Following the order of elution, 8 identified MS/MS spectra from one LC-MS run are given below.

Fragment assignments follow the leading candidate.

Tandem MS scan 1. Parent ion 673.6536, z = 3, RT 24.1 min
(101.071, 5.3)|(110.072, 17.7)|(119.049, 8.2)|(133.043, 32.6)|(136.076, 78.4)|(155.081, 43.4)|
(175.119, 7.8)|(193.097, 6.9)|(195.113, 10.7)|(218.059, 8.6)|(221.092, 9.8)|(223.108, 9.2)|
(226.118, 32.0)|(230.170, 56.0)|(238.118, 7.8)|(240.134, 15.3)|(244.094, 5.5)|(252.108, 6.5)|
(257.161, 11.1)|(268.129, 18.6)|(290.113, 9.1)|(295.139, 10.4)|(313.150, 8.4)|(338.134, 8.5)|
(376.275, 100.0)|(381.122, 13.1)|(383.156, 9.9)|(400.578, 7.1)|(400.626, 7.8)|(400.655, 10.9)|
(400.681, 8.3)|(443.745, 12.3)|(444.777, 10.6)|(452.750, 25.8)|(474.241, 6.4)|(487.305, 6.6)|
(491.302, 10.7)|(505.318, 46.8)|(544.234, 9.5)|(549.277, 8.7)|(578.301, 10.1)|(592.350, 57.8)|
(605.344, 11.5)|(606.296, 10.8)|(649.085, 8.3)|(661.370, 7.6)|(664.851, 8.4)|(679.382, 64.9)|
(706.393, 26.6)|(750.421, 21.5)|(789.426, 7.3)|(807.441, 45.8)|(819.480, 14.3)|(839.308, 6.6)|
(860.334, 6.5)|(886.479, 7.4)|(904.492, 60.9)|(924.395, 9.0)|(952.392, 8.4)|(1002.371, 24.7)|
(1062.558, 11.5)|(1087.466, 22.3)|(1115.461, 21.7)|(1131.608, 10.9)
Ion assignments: 376.28 = y1 +K[TMT6plex], 505.32 = y2 +E, 592.35 = y3 +S, 679.38 = y4 +S, 750.42 = y5 +A, 807.44 = y6 +G, 904.49 = y7 +P, 452.75 = y7^2, 221.09 = b2 +YG, 381.12 = b3 +C[Carbamidomethyl], 1002.37 = b10, 1115.46 = b11 +L, 487.31 = y2-H2O, 661.37 = y4-H2O, 789.43 = y6-H2O, 886.48 = y7-H2O, 443.75 = y7-H2O^2, 193.10 = a2, 1087.47 = a11, 155.08 = int GP, 218.06 = int GC[Carbamidomethyl], 226.12 = int PGA, 252.11 = int HGG, 313.15 = int PGAS, 549.28 = int PSHGGL, 110.07 = imm. H, 133.04 = imm. C(cam), 136.08 = imm. Y, 230.17 = cleaved tag
Hits:
1. YGC[Carbamidomethyl]EGPSHGGLPGASSEK[TMT6plex], probability 99%
PTMs: carbamidomethylation on C3 and a TMT 6/10/11-plex tag on K18
Chemical formula: C82[13C]4H132N23[15N]O30S
Error: +1.2 ppm
Bond coverage: 10 of 17

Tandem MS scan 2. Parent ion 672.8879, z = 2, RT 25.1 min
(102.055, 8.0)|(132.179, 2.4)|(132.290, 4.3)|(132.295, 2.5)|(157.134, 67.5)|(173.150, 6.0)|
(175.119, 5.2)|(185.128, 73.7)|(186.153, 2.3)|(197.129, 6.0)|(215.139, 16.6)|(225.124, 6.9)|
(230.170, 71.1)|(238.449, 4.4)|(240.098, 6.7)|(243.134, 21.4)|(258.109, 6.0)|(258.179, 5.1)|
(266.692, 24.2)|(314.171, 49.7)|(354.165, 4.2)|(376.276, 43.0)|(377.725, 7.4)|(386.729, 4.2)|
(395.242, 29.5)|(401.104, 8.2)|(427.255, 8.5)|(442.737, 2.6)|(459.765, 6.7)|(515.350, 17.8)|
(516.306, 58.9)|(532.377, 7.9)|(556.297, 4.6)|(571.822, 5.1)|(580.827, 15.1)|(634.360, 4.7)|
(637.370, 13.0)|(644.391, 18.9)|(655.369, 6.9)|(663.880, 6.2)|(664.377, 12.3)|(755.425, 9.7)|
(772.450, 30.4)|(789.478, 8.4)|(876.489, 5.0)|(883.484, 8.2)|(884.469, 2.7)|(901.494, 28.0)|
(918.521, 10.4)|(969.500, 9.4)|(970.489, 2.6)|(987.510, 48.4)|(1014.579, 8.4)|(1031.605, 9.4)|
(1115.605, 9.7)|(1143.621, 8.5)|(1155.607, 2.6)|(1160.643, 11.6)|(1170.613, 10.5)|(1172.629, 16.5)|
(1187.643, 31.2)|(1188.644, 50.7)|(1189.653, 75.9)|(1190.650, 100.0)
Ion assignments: 376.28 = y1 +K[TMT6plex], 532.38 = y2 +R, 789.48 = y4 +QE, 395.24 = y4^2, 918.52 = y5 +E, 459.77 = y5^2, 1031.61 = y6 +L, 516.31 = y6^2, 1160.64 = y7 +E, 580.83 = y7^2, 637.37 = y8^2 +L, 185.13 = b2 +AL, 314.17 = b3 +E, 427.26 = b4 +L, 556.30 = b5 +E, 969.50 = b8 +QER, 515.35 = y2-NH3, 644.39 = y3-NH3, 772.45 = y4-NH3, 386.73 = y4-NH3^2, 901.49 = y5-NH3, 1014.58 = y6-NH3, 1143.62 = y7-NH3, 571.82 = y7-H2O^2, 157.13 = a2, 663.88 = precursor-H2O^2, 664.38 = precursor-NH3^2, 215.14 = int LE-CO, 225.12 = int LE-H2O, 240.10 = int EQ-H2O, 243.13 = int LE, 258.11 = int EQ, 102.06 = imm. E, 230.17 = cleaved tag
Hits:
1. ALELEQERK[TMT6plex], probability 99%
PTMs: a TMT 6/10/11-plex tag on K9
Chemical formula: C55[13C]4H102N15[15N]O19
Error: +0.1 ppm
Bond coverage: 7 of 8

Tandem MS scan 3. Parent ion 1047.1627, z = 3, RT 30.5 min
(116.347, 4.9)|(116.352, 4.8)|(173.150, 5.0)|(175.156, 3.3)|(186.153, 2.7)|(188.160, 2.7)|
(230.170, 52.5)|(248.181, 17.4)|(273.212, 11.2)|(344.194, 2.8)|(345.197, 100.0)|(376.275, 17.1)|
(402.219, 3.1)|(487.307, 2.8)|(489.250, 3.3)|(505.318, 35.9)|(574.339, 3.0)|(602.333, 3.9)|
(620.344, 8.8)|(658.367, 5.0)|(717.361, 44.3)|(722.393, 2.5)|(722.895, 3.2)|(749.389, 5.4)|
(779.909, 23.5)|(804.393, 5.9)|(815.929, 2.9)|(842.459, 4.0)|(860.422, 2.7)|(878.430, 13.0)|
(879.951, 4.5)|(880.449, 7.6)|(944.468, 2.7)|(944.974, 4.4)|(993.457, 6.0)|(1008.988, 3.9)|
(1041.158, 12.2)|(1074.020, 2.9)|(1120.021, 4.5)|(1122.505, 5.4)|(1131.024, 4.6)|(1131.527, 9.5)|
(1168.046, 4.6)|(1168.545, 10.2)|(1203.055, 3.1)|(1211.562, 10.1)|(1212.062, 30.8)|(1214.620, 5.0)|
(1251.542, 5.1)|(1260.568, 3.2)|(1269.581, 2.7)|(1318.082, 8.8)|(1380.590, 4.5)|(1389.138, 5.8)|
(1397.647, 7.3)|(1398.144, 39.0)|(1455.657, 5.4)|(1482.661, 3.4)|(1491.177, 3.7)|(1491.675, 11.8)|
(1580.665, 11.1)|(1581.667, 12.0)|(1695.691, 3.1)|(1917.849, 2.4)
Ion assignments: 376.28 = y1 +K[TMT6plex], 505.32 = y2 +E, 620.34 = y3 +D, 749.39 = y4 +E, 878.43 = y5 +E, 993.46 = y6 +D, 1122.51 = y7 +E, 1251.54 = y8 +E, 1380.59 = y9 +E, 1580.67 = y11 +AE, 1695.69 = y12 +D, 1168.05 = y16^2, 1211.56 = y17^2 +S, 1397.65 = y21^2, 345.20 = b1 +[TMT6plex]-N[Deamidated], 402.22 = b2 +G, 489.25 = b3 +S, 602.33 = b4 +L, 717.36 = b5 +D, 804.39 = b6 +S, 658.37 = b9^2 +PGK[TMT6plex], 722.39 = b10^2 +Q, 779.91 = b11^2 +D, 879.95 = b13^2 +AE, 944.47 = b14^2 +E, 1008.99 = b15^2 +E, 1131.02 = b17^2 +ED, 487.31 = y2-H2O, 860.42 = y5-H2O, 1203.06 = y17-NH3^2, 1260.57 = y18-NH3^2, 1389.14 = y21-NH3^2, 574.34 = a4, 1041.16 = precursor-NH3^3, 230.17 = cleaved tag, 722.90 = b10^2 13C, 880.45 = b13^2 13C, 944.97 = b14^2 13C, 1131.53 = b17^2 13C, 1168.55 = y16^2 13C, 1212.06 = y17^2 13C, 1398.14 = y21^2 13C, 1581.67 = y11 13C
Hits:
1. [TMT6plex]-N[Deamidated]GSLDSPGK[TMT6plex]QDAEEEEDEEDEK[TMT6plex] selected as M+1, probability 90%
PTMs: a TMT 6/10/11-plex tag on the N-terminus, deamidation on N1, a TMT 6/10/11-plex tag on K9 and a TMT 6/10/11-plex tag on K22
Chemical formula: C120[13C]12H207N28[15N]3O56
Bond coverage: 18 of 21

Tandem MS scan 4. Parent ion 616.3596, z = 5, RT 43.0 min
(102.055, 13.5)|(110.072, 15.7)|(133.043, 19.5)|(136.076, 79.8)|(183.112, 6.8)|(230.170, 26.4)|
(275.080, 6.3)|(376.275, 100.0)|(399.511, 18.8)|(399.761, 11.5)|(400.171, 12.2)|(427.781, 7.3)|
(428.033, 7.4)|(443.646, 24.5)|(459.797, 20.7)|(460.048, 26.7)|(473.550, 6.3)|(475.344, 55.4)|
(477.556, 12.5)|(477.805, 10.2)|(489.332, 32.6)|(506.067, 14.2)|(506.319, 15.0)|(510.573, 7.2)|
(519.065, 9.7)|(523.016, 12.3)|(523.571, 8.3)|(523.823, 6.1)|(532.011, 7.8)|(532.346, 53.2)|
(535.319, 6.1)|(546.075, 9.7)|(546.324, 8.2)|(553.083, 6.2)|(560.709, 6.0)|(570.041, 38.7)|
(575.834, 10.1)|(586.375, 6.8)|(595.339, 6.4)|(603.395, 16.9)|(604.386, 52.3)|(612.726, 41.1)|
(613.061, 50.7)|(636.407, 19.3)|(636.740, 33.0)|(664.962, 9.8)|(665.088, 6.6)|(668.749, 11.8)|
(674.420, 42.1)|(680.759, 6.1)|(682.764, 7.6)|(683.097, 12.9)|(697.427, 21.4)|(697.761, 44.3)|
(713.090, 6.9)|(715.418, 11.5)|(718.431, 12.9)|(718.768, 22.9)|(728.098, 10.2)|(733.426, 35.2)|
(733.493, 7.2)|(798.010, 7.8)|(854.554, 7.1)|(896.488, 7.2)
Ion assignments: 376.28 = y1 +K[TMT6plex], 475.34 = y2 +V, 604.39 = y3 +E, 733.43 = y4 +E, 896.49 = y5 +Y, 664.96 = b6^2, 443.65 = b6^3, 733.49 = b7^2 +H, 489.33 = b7^3, 798.01 = b8^2 +E, 532.35 = b8^3, 854.55 = b9^2 +L, 570.04 = b9^3, 612.73 = b10^3 +Q, 636.41 = b11^3 +A, 674.42 = b12^3 +N, 586.38 = y3-H2O, 715.42 = y4-H2O, 275.08 = int NC[Carbamidomethyl], 102.06 = imm. E, 110.07 = imm. H, 133.04 = imm. C(cam), 136.08 = imm. Y, 230.17 = cleaved tag, 613.06 = b10^3 13C, 636.74 = b11^3 13C
Hits:
1. [TMT6plex]-K[TMT6plex]LTGIK[TMT6plex]HELQANC[Carbamidomethyl]YEEVK[TMT6plex] selected as M+1, probability 98%
PTMs: a TMT 6/10/11-plex tag on the N-terminus, a TMT 6/10/11-plex tag on K1, a TMT 6/10/11-plex tag on K6, carbamidomethylation on C13 and a TMT 6/10/11-plex tag on K18
Chemical formula: C126[13C]16H234N30[15N]4O38S
Bond coverage: 12 of 17

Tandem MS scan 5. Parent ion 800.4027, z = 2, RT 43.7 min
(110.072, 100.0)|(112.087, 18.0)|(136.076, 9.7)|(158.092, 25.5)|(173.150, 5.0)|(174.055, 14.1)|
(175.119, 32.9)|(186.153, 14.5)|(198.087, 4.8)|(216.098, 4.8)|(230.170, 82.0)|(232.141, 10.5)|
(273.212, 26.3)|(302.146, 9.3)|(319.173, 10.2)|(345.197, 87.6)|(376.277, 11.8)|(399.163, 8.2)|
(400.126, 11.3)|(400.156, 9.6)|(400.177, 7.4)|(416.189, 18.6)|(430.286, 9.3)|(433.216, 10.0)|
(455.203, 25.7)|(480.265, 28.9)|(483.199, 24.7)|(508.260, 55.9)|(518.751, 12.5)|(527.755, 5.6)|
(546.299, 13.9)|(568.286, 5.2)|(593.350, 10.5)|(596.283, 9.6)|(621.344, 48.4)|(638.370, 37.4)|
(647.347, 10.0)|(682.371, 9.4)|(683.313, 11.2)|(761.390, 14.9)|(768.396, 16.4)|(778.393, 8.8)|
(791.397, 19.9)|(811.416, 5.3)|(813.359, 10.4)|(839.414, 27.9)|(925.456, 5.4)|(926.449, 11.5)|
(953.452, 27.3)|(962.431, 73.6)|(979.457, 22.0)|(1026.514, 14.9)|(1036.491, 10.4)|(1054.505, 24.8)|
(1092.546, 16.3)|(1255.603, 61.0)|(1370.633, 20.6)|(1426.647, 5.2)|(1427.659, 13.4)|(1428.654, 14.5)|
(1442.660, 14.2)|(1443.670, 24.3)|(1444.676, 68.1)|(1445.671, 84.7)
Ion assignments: 175.12 = y1 +R, 232.14 = y2 +G, 319.17 = y3 +S, 433.22 = y4 +N, 546.30 = y5 +L, 647.35 = y6 +T, 761.39 = y7 +N, 979.46 = y8 +W[Dioxidation], 1092.55 = y9 +I, 1255.60 = y10 +Y, 345.20 = b1 +[TMT6plex]-D, 508.26 = b2 +Y, 621.34 = b3 +I, 839.41 = b4 +W[Dioxidation], 953.45 = b5 +N, 1054.51 = b6 +T, 158.09 = y1-NH3, 302.15 = y3-NH3, 416.19 = y4-NH3, 962.43 = y8-NH3, 1036.49 = b6-H2O, 480.27 = a2, 593.35 = a3, 811.42 = a4, 925.46 = a5, 1026.51 = a6, 791.40 = precursor-H2O^2, 198.09 = int NT-H2O, 216.10 = int NT, 112.09 = imm. R-NH3, 136.08 = imm. Y, 230.17 = cleaved tag
Hits:
1. [TMT6plex]-DYIW[Dioxidation]NTLNSGR, probability 90%
PTMs: a TMT 6/10/11-plex tag on the N-terminus and dioxidation on W4
Chemical formula: C67[13C]4H107N18[15N]O23
Error: +1.0 ppm
Bond coverage: 10 of 10

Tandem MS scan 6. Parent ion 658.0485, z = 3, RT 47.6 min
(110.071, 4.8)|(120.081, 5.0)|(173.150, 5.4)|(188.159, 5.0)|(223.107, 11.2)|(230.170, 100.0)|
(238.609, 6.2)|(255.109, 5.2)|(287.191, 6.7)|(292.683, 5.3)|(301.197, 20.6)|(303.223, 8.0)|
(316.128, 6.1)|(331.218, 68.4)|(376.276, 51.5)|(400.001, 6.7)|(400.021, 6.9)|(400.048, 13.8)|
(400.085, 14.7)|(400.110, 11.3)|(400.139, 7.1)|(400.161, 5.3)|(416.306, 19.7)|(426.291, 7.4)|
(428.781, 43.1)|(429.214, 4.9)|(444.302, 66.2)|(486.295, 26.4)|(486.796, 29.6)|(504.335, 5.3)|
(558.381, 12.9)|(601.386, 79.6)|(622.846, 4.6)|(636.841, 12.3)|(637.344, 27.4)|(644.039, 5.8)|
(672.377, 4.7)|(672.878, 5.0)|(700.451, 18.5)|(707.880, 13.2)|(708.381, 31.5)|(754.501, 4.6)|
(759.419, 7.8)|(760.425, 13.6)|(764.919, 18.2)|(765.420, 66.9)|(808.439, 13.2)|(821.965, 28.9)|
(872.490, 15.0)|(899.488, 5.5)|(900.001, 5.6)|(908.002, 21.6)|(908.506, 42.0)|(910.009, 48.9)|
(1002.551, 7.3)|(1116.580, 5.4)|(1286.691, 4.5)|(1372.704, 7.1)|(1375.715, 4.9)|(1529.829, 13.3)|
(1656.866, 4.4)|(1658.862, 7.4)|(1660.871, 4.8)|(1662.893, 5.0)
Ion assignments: 376.28 = y1 +K[TMT6plex], 504.34 = y2 +Q, 601.39 = y3 +P, 301.20 = y3^2, 700.45 = y4 +V, 428.78 = y5^2 +R, 486.30 = y6^2 +D, 764.92 = y10^2, 331.22 = b1 +[TMT6plex]-T, 444.30 = b2 +I, 759.42 = b4 +PW[Dioxidation], 1116.58 = b7 +LED, 636.84 = b8^2 +R, 292.68 = y3-NH3^2, 707.88 = y9-NH3^2, 426.29 = b2-H2O, 303.22 = a1, 416.31 = a2, 316.13 = int PW[Dioxidation], 429.21 = int IPW[Dioxidation], 230.17 = cleaved tag, 486.80 = y6^2 13C
Hits:
1. [TMT6plex]-TIPW[Dioxidation]LEDRVPQK[TMT6plex], probability 90%
PTMs: a TMT 6/10/11-plex tag on the N-terminus, dioxidation on W4 and a TMT 6/10/11-plex tag on K12
Chemical formula: C84[13C]8H148N20[15N]2O25
Error: +2.1 ppm
Bond coverage: 9 of 11

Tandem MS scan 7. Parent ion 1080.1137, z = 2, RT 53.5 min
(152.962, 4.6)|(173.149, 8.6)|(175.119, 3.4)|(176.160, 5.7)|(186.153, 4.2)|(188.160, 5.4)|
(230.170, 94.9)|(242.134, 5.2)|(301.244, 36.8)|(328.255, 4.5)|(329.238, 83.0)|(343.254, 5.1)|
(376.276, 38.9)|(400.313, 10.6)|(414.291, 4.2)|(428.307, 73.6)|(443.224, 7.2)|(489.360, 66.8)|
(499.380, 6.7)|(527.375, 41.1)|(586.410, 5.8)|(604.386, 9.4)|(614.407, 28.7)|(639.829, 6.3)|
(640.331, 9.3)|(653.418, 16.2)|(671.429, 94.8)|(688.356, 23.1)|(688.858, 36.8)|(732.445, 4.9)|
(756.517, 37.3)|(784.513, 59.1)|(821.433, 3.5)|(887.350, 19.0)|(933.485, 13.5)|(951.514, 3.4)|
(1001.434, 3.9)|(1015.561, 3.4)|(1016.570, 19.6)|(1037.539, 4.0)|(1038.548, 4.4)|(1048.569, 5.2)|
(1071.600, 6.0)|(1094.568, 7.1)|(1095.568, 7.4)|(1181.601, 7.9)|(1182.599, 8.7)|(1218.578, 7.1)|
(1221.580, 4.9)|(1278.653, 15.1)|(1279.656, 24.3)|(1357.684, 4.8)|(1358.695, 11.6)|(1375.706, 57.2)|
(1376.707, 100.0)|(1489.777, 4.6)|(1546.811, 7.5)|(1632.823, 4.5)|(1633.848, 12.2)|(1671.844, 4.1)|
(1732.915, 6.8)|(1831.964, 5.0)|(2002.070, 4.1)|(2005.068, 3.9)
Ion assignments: 376.28 = y1 +K[TMT6plex], 489.36 = y2 +L, 604.39 = y3 +D, 732.45 = y4 +Q, 1037.54 = y6 +SW[Dioxidation], 1094.57 = y7 +G, 1181.60 = y8 +S, 1278.65 = y9 +P, 639.83 = y9^2, 1375.71 = y10 +P, 688.36 = y10^2, 329.24 = b1 +[TMT6plex]-V, 428.31 = b2 +V, 527.38 = b3 +V, 614.41 = b4 +S, 671.43 = b5 +G, 784.51 = b6 +L, 933.49 = y5-NH3, 1357.68 = y10-H2O, 653.42 = b5-H2O, 301.24 = a1, 400.31 = a2, 499.38 = a3, 586.41 = a4, 756.52 = a6, 1071.60 = precursor-NH3^2, 230.17 = cleaved tag, 640.33 = y9^2 13C, 688.86 = y10^2 13C, 1038.55 = y6 13C, 1095.57 = y7 13C, 1182.60 = y8 13C
Hits:
1. [TMT6plex]-VVVSGLPPSGSW[Dioxidation]QDLK[TMT6plex], probability 90%
PTMs: a TMT 6/10/11-plex tag on the N-terminus, dioxidation on W12 and a TMT 6/10/11-plex tag on K16
Chemical formula: C92[13C]8H161N21[15N]2O29
Error: +4.1 ppm
Bond coverage: 14 of 15

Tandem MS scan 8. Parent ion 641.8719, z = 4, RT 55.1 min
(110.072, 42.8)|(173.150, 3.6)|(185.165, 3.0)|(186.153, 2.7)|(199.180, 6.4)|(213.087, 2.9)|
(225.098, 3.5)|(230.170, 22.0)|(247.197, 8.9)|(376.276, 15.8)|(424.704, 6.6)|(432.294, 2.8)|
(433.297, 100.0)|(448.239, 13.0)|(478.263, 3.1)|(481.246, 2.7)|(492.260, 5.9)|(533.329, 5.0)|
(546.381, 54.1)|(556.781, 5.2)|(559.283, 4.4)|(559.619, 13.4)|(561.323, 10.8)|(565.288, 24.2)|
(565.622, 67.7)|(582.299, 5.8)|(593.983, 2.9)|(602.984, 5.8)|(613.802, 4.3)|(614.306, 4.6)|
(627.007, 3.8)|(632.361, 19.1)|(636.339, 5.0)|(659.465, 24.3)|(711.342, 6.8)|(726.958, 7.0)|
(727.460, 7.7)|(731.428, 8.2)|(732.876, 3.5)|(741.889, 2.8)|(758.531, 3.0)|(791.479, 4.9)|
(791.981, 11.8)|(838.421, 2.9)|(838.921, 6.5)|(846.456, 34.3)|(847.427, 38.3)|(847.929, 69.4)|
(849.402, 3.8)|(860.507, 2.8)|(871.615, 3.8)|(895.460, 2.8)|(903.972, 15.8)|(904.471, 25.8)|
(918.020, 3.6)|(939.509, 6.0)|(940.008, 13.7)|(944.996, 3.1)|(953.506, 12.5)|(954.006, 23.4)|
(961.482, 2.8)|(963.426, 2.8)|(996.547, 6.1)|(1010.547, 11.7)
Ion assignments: 376.28 = y1 +K[TMT6plex], 433.30 = y2 +G, 546.38 = y3 +L, 659.47 = y4 +L, 758.53 = y5 +V, 871.62 = y6 +I, 726.96 = y11^2, 791.48 = y12^2 +E, 448.24 = b1 +[TMT6plex]-W[Dioxidation], 561.32 = b2 +L, 632.36 = b3 +A, 731.43 = b4 +V, 846.46 = b5 +D, 492.26 = b6^2 +H, 556.78 = b7^2 +E, 613.80 = b8^2 +N, 847.43 = b12^2, 565.29 = b12^3, 903.97 = b13^2 +I, 602.98 = b13^3, 953.51 = b14^2 +V, 732.88 = b10-NH3^2, 838.42 = b12-H2O^2, 838.92 = b12-NH3^2, 895.46 = b13-NH3^2, 945.00 = b14-NH3^2, 533.33 = a2, 213.09 = int PD, 110.07 = imm. H, 230.17 = cleaved tag, 614.31 = b8^2 13C, 727.46 = y11^2 13C, 847.93 = b12^2 13C, 904.47 = b13^2 13C, 954.01 = b14^2 13C
Hits:
1. [TMT6plex]-W[Dioxidation]LAVDHENVRPDIVLLGK[TMT6plex], probability 90%
PTMs: a TMT 6/10/11-plex tag on the N-terminus, dioxidation on W1 and a TMT 6/10/11-plex tag on K18
Chemical formula: C111[13C]8H192N28[15N]2O32
Error: +2.2 ppm
Bond coverage: 14 of 17

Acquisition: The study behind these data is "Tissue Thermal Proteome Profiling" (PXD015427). In terms of species, the sample is from Rattus norvegicus. The sample was digested using trypsin. Tandem mass spectra were obtained on Q Exactive by means of HCD fragmentation.